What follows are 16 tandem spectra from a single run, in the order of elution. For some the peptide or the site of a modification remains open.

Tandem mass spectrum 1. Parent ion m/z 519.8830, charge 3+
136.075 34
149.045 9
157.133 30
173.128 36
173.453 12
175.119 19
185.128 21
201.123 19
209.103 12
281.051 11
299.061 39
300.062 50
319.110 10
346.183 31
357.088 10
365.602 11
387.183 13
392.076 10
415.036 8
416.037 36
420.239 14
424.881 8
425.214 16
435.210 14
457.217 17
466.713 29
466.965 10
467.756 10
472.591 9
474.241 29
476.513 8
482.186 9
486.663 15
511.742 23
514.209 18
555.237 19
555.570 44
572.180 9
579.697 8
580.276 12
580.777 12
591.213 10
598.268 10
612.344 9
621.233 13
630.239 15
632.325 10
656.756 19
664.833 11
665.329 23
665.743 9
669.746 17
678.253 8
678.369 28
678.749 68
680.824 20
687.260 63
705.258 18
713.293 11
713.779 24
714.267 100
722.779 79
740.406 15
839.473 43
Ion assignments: nothing assigned
Peptide: unknown
Observed mass: 1556.627 Da

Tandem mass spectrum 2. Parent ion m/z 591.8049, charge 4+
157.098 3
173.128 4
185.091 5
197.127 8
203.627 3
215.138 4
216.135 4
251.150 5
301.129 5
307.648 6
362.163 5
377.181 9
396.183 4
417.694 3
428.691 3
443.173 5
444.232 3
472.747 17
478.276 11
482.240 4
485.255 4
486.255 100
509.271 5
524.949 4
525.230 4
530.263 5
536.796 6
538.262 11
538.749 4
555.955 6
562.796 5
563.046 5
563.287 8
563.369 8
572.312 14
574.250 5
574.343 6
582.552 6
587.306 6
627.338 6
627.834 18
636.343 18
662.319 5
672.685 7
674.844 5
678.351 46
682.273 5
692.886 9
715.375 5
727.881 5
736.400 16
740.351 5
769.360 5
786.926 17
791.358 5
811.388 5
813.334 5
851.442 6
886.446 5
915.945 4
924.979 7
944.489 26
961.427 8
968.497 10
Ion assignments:
m/z 944.489: y8
m/z 472.747: y8^2
m/z 536.796: y9^2 +K
m/z 572.312: y10^2 +A
m/z 636.343: y11^2 +Q
m/z 692.886: y12^2 +I
m/z 736.400: y13^2 +S
m/z 786.926: y14^2 +T
m/z 524.949: y14^3
m/z 851.442: y15^2 +E
m/z 924.979: y16^2 +F
m/z 968.497: y17^2 +S
m/z 678.351: y18^3 +P
m/z 562.796: y20^4 +SK
m/z 662.319: b6
m/z 791.358: b7 +E
m/z 396.183: b7^2
m/z 627.338: y11-H2O^2
m/z 627.834: y11-NH3^2
m/z 727.881: y13-NH3^2
m/z 961.427: b9-H2O
m/z 157.098: int PS-CO
m/z 185.091: int PS
m/z 216.135: int SK
m/z 563.046: y20^4 isotope
Peptide: DSKPSFETSIQAKPTSNRQNK selected as M+1
Confidence: 99%
Other possibilities: n/a
Bond coverage: 12 of 20; Observed mass: 2363.190 Da (M+1 peak)

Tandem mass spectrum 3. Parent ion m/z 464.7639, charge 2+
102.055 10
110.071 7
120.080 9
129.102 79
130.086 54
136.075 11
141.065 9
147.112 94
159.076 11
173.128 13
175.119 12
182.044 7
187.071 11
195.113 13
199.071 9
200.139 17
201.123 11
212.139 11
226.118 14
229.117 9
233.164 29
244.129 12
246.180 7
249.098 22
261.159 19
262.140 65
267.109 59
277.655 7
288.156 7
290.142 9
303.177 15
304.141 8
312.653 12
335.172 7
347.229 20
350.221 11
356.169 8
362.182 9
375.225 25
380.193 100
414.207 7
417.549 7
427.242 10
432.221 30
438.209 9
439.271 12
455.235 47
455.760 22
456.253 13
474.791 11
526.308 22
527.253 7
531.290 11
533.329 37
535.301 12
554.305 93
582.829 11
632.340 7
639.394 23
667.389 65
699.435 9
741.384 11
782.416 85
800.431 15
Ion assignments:
m/z 147.112: y1 +K
m/z 262.140: y2 +D
m/z 375.225: y3 +L
m/z 356.169: b3 +[+27.9949]-GRN
m/z 455.235: b4 +V
m/z 554.305: b5 +V
m/z 277.655: b5^2
m/z 667.389: b6 +L
m/z 782.416: b7 +D
m/z 129.102: y1-H2O
m/z 130.086: y1-NH3
m/z 244.129: y2-H2O
m/z 438.209: b4-NH3
m/z 427.242: a4
m/z 526.308: a5
m/z 639.394: a6
m/z 455.760: prec-H2O^2
m/z 456.253: prec-NH3^2
m/z 201.123: int LD-CO
m/z 229.117: int LD
Peptide: [+27.9949]-GRNVVLDK
Confidence: 75%
Other possibilities: none of these, 25%
Observed mass: 927.513 Da

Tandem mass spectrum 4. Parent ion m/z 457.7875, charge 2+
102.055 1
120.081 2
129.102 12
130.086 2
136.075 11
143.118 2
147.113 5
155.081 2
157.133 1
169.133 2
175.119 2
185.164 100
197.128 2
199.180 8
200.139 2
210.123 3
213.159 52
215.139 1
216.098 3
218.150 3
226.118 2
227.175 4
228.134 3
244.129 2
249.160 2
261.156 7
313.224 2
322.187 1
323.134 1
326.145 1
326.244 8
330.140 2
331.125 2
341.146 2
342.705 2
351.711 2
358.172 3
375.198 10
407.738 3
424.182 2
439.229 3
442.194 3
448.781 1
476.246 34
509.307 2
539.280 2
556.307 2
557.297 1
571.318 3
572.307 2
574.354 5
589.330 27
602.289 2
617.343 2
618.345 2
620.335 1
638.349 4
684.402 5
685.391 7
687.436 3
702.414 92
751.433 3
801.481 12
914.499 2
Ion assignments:
m/z 147.113: y1 +K
m/z 261.156: y2 +N
m/z 589.330: y6
m/z 702.414: y7 +L
m/z 351.711: y7^2
m/z 801.481: y8 +V
m/z 213.159: b2 +IV
m/z 326.244: b3 +L
m/z 129.102: y1-H2O
m/z 130.086: y1-NH3
m/z 244.129: y2-NH3
m/z 571.318: y6-H2O
m/z 572.307: y6-NH3
m/z 684.402: y7-H2O
m/z 685.391: y7-NH3
m/z 342.705: y7-H2O^2
m/z 751.433: b8-NH3
m/z 185.164: a2
m/z 448.781: prec-H2O^2
m/z 216.098: int TN
m/z 228.134: int VAG
Peptide: IVLVAGTNK
Confidence: 80%
Other possibilities: none of these, 20%
Observed mass: 913.560 Da

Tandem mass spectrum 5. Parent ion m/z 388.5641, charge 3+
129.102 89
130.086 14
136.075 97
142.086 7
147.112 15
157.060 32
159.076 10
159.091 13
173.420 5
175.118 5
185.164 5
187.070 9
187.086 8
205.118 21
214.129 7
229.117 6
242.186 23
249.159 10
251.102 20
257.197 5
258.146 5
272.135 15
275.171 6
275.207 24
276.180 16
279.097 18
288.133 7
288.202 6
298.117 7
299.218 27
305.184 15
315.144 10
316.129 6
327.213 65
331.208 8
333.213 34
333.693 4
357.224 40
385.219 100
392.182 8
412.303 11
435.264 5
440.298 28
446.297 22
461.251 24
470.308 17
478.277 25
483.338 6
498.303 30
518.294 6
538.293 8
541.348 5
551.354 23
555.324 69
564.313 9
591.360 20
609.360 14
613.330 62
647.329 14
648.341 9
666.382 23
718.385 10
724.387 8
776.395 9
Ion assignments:
m/z 147.112: y1 +K
m/z 333.213: y2 +K[+58.0055]
m/z 446.297: y3 +L
m/z 609.360: y4 +Y
m/z 305.184: y4^2
m/z 724.387: y5 +D
m/z 214.129: b2 +RG
m/z 327.213: b3 +L
m/z 440.298: b4 +L
m/z 555.324: b5 +D
m/z 718.385: b6 +Y
m/z 129.102: y1-H2O
m/z 130.086: y1-NH3
m/z 538.293: b5-NH3
m/z 299.218: a3
m/z 412.303: a4
m/z 392.182: int LDY
m/z 136.075: immonium Y
Peptide: RGLLDYLK[+58.0055]K
Confidence: 60%
Other possibilities: none of these, 40%
Observed mass: 1162.670 Da

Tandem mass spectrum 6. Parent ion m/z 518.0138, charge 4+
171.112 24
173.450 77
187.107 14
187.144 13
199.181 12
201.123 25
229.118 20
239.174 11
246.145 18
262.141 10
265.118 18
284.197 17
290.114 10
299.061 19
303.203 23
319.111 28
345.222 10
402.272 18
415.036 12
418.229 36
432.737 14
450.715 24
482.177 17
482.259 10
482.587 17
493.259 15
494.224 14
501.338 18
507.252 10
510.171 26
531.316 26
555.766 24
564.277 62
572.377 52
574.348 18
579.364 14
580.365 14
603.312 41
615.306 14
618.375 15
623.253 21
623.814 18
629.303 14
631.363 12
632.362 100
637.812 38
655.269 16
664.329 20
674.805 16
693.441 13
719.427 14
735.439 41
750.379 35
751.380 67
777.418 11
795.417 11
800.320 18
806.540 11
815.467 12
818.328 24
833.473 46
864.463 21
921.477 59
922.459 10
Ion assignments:
m/z 303.203: y3 +GVK
m/z 418.229: y4 +D
m/z 531.316: y5 +I
m/z 632.362: y6 +T
m/z 795.417: y7 +Y
m/z 450.715: b7^2
m/z 507.252: b8^2 +I
m/z 564.277: b9^2 +N
m/z 637.812: b10^2 +F
m/z 777.418: y7-H2O
m/z 555.766: b9-NH3^2
m/z 629.303: b10-NH3^2
Peptide: K[+58.0055]YIADHNINFYTIDGVK
Confidence: 75%
Other possibilities: none of these, 25%
Observed mass: 2068.026 Da

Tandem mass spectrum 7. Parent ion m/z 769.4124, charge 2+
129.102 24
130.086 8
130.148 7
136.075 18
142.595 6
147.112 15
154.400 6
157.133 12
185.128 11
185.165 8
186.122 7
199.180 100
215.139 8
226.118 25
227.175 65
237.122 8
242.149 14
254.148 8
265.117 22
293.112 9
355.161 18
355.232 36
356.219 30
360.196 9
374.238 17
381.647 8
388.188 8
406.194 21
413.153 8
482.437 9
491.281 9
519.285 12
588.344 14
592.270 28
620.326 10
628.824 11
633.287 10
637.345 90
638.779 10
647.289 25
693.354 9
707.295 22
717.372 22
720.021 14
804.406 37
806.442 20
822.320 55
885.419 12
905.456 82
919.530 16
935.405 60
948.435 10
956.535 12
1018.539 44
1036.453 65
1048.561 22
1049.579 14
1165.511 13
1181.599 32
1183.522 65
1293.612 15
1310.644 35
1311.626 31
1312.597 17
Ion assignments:
m/z 147.112: y1 +K
m/z 374.238: y3 +NL
m/z 588.344: y5 +DV
m/z 717.372: y6 +E
m/z 804.406: y7 +S
m/z 905.456: y8 +T
m/z 1018.539: y9 +L
m/z 1181.599: y10 +Y
m/z 1310.644: y11 +E
m/z 227.175: b2 +LI
m/z 356.219: b3 +E
m/z 519.285: b4 +Y
m/z 129.102: y1-H2O
m/z 130.086: y1-NH3
m/z 1293.612: y11-NH3
m/z 199.180: a2
m/z 388.188: int IEY-H2O
m/z 406.194: int IEY
m/z 136.075: immonium Y
Peptide: LIEYLTSEDVNLK selected as M+1
Confidence: 99%
Other possibilities: n/a
Bond coverage: 9 of 12; Observed mass: 1536.810 Da (M+1 peak)

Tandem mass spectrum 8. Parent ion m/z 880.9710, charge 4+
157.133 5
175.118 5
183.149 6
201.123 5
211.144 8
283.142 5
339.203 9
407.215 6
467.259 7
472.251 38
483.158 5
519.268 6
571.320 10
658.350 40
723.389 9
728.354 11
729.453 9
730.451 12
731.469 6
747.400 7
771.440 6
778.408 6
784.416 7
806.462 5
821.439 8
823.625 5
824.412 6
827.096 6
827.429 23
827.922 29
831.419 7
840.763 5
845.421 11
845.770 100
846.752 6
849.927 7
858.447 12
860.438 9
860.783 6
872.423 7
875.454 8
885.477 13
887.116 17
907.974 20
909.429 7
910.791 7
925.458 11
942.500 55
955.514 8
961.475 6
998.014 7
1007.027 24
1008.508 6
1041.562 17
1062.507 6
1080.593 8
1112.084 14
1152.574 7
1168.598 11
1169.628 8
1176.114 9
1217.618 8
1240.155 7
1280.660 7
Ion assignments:
m/z 175.118: y1 +R
m/z 472.251: y4 +PEA
m/z 571.320: y5 +V
m/z 658.350: y6 +S
m/z 771.440: y7 +I
m/z 885.477: y8 +N
m/z 942.500: y9 +G
m/z 1041.562: y10 +V
m/z 1169.628: y11 +Q
m/z 283.142: b3 +ANP
m/z 519.268: b5 +HV
m/z 747.400: b13^2
m/z 907.974: b16^2 +YGT
m/z 1007.027: b18^2 +PT
m/z 1112.084: b20^2 +PL
m/z 1176.114: b21^2 +Q
m/z 784.416: b21^3
m/z 1240.155: b22^2 +Q
m/z 827.096: b22^3
m/z 925.458: y9-NH3
m/z 1280.660: y12-NH3
m/z 858.447: b8-NH3
m/z 998.014: b18-H2O^2
m/z 183.149: int PL-CO
m/z 201.123: int IS
m/z 211.144: int PL
m/z 339.203: int PLQ
m/z 467.259: int PLQQ
m/z 827.429: b22^3 isotope
Peptide: ANPHVLDKIKVDYYGTPTPLQQVGNISVPEAR selected as M+1
Confidence: 90%
Other possibilities: n/a
Bond coverage: 15 of 31; Observed mass: 3519.855 Da (M+1 peak)

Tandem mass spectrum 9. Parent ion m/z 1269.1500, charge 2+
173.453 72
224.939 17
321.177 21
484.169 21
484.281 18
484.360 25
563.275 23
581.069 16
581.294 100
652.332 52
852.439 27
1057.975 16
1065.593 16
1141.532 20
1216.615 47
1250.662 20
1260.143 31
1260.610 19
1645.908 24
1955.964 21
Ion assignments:
m/z 321.177: y3 +SSK
m/z 581.294: y5 +PY
m/z 652.332: y6 +A
m/z 852.439: y8 +SI
m/z 1250.662: y12
m/z 1645.908: y16
m/z 563.275: y5-H2O
m/z 1216.615: y24-NH3^2
m/z 1141.532: b12-NH3
m/z 1260.143: prec-NH3^2
Peptide: SGEFGGLENPGLKEGVISIAPYSSK selected as M+1
Confidence: 90%
Other possibilities: n/a
Bond coverage: 6 of 24; Observed mass: 2536.285 Da (M+1 peak)

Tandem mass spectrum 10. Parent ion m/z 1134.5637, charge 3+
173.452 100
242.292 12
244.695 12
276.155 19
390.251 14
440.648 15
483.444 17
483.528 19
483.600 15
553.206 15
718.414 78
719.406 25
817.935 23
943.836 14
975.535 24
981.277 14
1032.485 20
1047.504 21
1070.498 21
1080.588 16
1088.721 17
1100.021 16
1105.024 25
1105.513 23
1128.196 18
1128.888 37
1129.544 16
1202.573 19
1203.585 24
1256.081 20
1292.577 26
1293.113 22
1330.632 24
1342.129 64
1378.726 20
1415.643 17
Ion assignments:
m/z 276.155: y2 +EK
m/z 718.414: y6
m/z 1378.726: y12
m/z 817.935: y15^2 +AGK
m/z 1032.485: b11
m/z 1202.573: b13 +GI
m/z 1330.632: b14 +Q
m/z 1047.504: b22^2
m/z 1105.024: b23^2 +D
m/z 1292.577: b26^2 +EFV
m/z 1342.129: b27^2 +V
m/z 1203.585: b13 isotope
Peptide: GRGNTASSATEGIQASYDAGKADEFVVPFVVEK selected as M+1
Confidence: 90%
Other possibilities: n/a
Bond coverage: 10 of 32; Observed mass: 3400.669 Da (M+1 peak)

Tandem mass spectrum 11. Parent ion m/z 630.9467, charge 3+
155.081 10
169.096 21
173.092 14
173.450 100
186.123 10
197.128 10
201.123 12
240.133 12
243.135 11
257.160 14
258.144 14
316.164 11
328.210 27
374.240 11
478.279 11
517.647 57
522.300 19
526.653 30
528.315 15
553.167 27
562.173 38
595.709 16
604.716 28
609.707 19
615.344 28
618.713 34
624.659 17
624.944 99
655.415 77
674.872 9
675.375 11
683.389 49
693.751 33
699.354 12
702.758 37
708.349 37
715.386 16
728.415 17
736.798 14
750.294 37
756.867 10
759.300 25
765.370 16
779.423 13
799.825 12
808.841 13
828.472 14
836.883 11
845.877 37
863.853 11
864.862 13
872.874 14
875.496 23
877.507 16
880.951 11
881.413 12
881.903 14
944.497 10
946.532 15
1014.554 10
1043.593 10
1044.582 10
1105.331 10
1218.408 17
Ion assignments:
m/z 374.240: y3 +VQK
m/z 655.415: y6 +PAI
m/z 328.210: y6^2
m/z 708.349: y12^2
m/z 765.370: y13^2 +N
m/z 845.877: y14^2 +C[+58.0055]
m/z 257.160: y2-H2O
m/z 258.144: y2-NH3
m/z 1105.331: b9-H2O
m/z 1218.408: b10-H2O
m/z 173.092: a2
m/z 624.944: prec-H2O^3
Peptide: EAC[+58.0055]NPYYDALPAIVQK with a calcium ion in place of two protons (+37.947 Da) (unlocalised)
Confidence: 40%
Other possibilities: none of these, 60%
Observed mass: 1889.818 Da

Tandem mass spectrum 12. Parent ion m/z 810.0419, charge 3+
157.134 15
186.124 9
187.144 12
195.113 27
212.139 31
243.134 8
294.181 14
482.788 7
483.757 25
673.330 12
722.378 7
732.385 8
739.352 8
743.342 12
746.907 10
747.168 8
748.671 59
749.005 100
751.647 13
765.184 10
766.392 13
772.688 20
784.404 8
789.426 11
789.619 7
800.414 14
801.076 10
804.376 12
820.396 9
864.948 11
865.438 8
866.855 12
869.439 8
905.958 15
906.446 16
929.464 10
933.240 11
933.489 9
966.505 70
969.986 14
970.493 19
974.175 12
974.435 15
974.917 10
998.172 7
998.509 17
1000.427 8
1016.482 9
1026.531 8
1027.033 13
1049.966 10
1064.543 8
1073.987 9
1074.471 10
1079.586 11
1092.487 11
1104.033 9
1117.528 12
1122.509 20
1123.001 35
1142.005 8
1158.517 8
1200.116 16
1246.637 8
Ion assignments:
m/z 866.855: y17^2
m/z 1073.987: y21^2
m/z 1122.509: y22^2 +P
m/z 748.671: y22^3
m/z 157.134: a2
m/z 804.376: prec-NH3^3
m/z 749.005: y22^3 isotope
Peptide: LAPSLTLGC[+58.0055]GSWGGNSVSENVGVK with a calcium ion in place of two protons (+37.947 Da) (unlocalised)
Confidence: 35%
Other possibilities: none of these, 65%
Observed mass: 2427.104 Da

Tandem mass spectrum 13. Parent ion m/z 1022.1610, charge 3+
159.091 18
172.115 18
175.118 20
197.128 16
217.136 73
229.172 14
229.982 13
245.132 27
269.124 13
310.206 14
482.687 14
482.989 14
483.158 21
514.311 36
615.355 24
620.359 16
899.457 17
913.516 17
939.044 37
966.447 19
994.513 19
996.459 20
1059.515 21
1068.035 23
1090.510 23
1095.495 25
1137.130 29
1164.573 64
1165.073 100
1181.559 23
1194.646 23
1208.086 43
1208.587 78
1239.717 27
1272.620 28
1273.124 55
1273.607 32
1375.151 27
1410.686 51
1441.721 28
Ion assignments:
m/z 175.118: y1 +R
m/z 514.311: y4 +PNK
m/z 615.355: y5 +T
m/z 913.516: y8 +NAL
m/z 1441.721: y13
m/z 1164.573: y21^2
m/z 1208.086: y22^2 +S
m/z 1272.620: y23^2 +E
m/z 245.132: b2 +MI
m/z 217.136: a2
m/z 1165.073: y21^2 isotope
m/z 1208.587: y22^2 isotope
m/z 1273.124: y23^2 isotope
Peptide: MIAGFESPDEGDIFLGDENINALTPNKR selected as M+1
Confidence: 90%
Other possibilities: n/a
Bond coverage: 9 of 27; Observed mass: 3063.461 Da (M+1 peak)

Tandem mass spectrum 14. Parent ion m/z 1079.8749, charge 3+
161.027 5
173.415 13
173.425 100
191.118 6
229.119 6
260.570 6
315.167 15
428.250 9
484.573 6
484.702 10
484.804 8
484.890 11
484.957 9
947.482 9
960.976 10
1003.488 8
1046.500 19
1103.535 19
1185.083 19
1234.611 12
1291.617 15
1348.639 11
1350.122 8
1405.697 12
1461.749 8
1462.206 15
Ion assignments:
m/z 1046.500: y18^2
m/z 1291.617: y22^2
m/z 1348.639: y23^2 +N
m/z 1461.749: y25^2 +IL
m/z 315.167: b3 +NSI
m/z 428.250: b4 +I
Peptide: NSIILNDVYIGDNTVIENC[+58.0055]IVESRDTIR selected as M+1
Confidence: 50%
Other possibilities: none of these, 50%
Observed mass: 3236.603 Da (M+1 peak)

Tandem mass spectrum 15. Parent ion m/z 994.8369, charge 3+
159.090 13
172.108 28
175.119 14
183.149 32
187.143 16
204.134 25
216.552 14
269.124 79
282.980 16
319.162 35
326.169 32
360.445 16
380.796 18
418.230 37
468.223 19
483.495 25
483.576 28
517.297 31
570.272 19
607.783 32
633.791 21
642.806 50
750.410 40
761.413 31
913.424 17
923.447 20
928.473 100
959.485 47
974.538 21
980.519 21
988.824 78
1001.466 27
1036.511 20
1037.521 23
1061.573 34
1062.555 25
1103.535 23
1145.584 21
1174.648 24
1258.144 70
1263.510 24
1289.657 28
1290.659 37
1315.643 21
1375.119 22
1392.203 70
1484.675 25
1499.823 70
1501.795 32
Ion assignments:
m/z 204.134: y2 +GK
m/z 319.162: y3 +D
m/z 418.230: y4 +V
m/z 517.297: y5 +V
m/z 761.413: y7 +ML
m/z 974.538: y9 +NV
m/z 1061.573: y10 +S
m/z 1174.648: y11 +I
m/z 1289.657: y12 +D
m/z 1499.823: y14 +PI
m/z 750.410: y14^2
m/z 1145.584: y22^2
m/z 1258.144: y24^2 +PQ
m/z 1392.203: y27^2 +PGN
m/z 928.473: y27^3
m/z 468.223: b5
m/z 172.108: a2
m/z 988.824: prec-H2O^3
m/z 269.124: int PGN
m/z 326.169: int PID
m/z 1290.659: y12 isotope
Peptide: QAPGNPQGGIVNQEAPIDISNVMLVVDGK plus a sodium ion in place of a proton (+21.982 Da), site not determined
Confidence: 40%
Other possibilities: none of these, 60%
Observed mass: 2981.489 Da

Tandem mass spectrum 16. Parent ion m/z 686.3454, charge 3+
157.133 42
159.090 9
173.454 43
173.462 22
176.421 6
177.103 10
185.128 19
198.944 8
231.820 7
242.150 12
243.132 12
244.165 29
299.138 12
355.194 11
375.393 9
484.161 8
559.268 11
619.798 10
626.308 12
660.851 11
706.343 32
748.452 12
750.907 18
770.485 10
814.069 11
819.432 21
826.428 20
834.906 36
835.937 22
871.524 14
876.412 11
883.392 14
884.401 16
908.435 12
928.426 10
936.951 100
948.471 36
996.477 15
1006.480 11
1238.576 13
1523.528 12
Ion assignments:
m/z 244.165: y2 +PK
m/z 559.268: y5 +GEE
m/z 706.343: y6 +F
m/z 819.432: y7 +L
m/z 948.471: y8 +E
m/z 834.906: y15^2
m/z 908.435: y16^2 +F
m/z 936.951: y17^2 +G
m/z 185.128: b2 +AL
m/z 242.150: b3 +G
m/z 883.392: b9
m/z 996.477: b10 +I
m/z 355.194: y3-H2O
m/z 928.426: y17-NH3^2
m/z 157.133: a2
m/z 243.132: int LE
Peptide: ALGFGTNAEILELFGEEPK + a sodium ion in place of a proton (+21.982 Da) (site open)
Confidence: 90%
Other possibilities: n/a
Observed mass: 2056.014 Da

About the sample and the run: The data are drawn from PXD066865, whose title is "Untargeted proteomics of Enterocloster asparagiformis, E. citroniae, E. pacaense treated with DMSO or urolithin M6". Study of urolithin metabolism by gut Enterocloster species. Cultures of E. asparagiformis, E. citroniae and E. pacaense were treated with urolithin M6 or DMSO vehicle, and untargeted proteomics was used to find proteins induced by the urolithin, leading to a 10-hydroxy urolithin dehydroxylase operon (uxd). Anaerobic cultures treated 4 h with 50 µM urolithin M6 or DMSO; cells pelleted, PBS-washed, sonicated in Tris/NaCl lysis buffer with protease inhibitors; soluble proteins analysed by untargeted LC-MS/MS on an Orbitrap Fusion. Recorded for this sample: material: cell lysate; treatment: vehicle (DMSO); time: 4 h. The protein sample was treated with trypsin for digestion. The experiment used Orbitrap Fusion as its mass spectrometer.